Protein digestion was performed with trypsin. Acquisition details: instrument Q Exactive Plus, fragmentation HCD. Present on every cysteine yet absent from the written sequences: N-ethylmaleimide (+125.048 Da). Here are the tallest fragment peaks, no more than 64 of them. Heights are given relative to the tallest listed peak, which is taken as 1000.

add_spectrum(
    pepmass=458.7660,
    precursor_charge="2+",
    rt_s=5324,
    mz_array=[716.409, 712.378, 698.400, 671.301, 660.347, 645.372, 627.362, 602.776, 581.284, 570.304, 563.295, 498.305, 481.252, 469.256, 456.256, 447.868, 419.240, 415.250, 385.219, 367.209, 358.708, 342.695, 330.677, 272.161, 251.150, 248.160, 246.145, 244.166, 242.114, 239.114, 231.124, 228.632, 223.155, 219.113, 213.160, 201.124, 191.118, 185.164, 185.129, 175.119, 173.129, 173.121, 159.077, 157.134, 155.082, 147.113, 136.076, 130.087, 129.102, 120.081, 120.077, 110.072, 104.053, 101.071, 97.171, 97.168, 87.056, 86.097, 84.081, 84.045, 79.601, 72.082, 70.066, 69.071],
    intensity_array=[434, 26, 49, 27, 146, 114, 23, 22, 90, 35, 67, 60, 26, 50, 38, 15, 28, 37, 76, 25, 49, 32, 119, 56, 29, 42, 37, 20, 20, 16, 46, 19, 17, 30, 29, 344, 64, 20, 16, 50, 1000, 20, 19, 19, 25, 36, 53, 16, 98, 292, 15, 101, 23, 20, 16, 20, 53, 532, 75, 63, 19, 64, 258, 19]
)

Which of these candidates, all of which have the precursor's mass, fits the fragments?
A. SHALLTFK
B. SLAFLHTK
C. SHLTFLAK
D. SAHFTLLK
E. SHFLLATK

Answer: B, SLAFLHTK. For the b and y ions, the match counts are 2 for A, 10 for B, 2 for C, 3 for D and 3 for E.

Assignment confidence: 99%
Explained peaks:
  84.081 imm K-NH3
  86.097 imm L/I
  110.072 imm H
  120.081 imm F
  129.102 y1-H2O
  130.087 y1-NH3
  147.113 y1
  157.134 int LA-CO
  173.129 a2
  185.129 int LA
  201.124 b2
  223.155 int LH-CO
  239.114 int HT
  244.166 a3
  248.160 y2
  251.150 int LH
  272.161 b3
  358.708 y6 2+
  367.209 y3-H2O
  385.219 y3
  415.250 y7 2+
  469.256 int AFLH
  498.305 y4
  627.362 y5-H2O
  645.372 y5
  698.400 y6-H2O
  716.409 y6
Looks chimeric with: FADKHIPGSPFR, charge 3, m/z 457.91; its peaks: y1 175.119, b2 219.113, y3 419.240, y5 563.295, y6 660.347, b6 712.378